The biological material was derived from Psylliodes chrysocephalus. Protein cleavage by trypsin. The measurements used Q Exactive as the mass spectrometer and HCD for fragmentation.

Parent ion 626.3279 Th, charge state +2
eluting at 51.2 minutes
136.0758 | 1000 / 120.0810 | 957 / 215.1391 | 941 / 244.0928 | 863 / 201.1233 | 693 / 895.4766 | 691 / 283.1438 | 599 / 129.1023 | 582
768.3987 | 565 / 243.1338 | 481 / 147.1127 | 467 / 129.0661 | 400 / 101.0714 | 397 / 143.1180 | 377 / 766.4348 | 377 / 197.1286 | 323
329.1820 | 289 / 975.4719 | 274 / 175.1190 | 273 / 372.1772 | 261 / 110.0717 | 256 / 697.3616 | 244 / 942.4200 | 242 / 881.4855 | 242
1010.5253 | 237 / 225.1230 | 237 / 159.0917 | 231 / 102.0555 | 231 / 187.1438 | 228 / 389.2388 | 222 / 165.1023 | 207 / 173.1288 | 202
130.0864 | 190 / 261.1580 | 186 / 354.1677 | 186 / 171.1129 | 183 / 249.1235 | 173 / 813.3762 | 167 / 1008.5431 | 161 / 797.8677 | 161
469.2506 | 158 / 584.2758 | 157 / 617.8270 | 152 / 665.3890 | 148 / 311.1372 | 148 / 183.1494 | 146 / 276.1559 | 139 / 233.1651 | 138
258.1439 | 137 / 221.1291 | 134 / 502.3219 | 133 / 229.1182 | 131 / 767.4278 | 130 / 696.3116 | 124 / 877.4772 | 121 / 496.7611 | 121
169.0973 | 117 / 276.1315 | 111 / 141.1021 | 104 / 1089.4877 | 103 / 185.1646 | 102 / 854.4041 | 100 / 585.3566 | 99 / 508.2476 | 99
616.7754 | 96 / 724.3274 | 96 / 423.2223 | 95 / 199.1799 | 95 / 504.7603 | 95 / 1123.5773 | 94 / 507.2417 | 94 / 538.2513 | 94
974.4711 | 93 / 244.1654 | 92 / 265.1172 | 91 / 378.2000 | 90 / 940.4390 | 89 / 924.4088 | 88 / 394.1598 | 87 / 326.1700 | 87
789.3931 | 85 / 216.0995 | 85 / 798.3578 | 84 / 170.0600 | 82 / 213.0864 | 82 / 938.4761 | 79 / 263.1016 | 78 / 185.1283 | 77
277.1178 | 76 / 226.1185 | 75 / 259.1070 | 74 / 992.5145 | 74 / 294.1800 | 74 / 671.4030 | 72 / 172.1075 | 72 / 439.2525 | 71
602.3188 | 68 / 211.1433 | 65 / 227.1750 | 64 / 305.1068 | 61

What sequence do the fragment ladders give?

Precursor record: m/z 626.3279 | charge 2+ | neutral mass 1250.641 Da.

Start at 19.018 (water plus a proton) and follow the y series from the C-terminus:
y1 147.1127: +128.0949 = K
y2 276.1559: +129.0432 = E
y3 389.2388: +113.0829 = L/I
y4 502.3219: +113.0831 = L/I
y5 665.3890: +163.0671 = Y
y6 766.4348: +101.0458 = T
y7 895.4766: +129.0418 = E
y9 1123.5773: +228.1007 = tentatively D + L/I, or E + V, or M + P, or N + N, order unknown
MH+ minus the last y ion: 128.07 = tentatively Q, or A + G, order unknown

b series | from N-terminus | start H+ (1.007):
b? 129.0661: +128.0588 = tentatively Q, or A + G, order unknown
b? 244.0928: +115.0267 = D

Between the cleavages of b 244.0928 and y 895.4766, by the precursor mass: 113.09 = L/I

Combined: <gap 128.0588>DLETYLLEK. These steps give only the mass of each gap. Read L as L or I.

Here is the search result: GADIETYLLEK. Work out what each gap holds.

GA accounts for the 128.0588 gap (calc. 128.059).
Calculated mass 1250.639 Da; observed 1250.641 Da.

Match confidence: 99%
Peak annotations: 136.0758 (imm(Y)), 244.0928 (b3), 895.4766 (y7), 129.1023 (y1-H2O), 147.1127 (y1), 129.0661 (b2), 101.0714 (a2), 766.4348 (y6), 102.0555 (imm(E)), 389.2388 (y3), 130.0864 (y1-NH3), 665.3890 (y5), 276.1559 (y2), 258.1439 (y2-H2O), 502.3219 (y4), 877.4772 (y7-H2O), 1123.5773 (y9), 507.2417 (int IETY), 378.2000 (int TYL), 394.1598 (int ETY), 216.0995 (a3)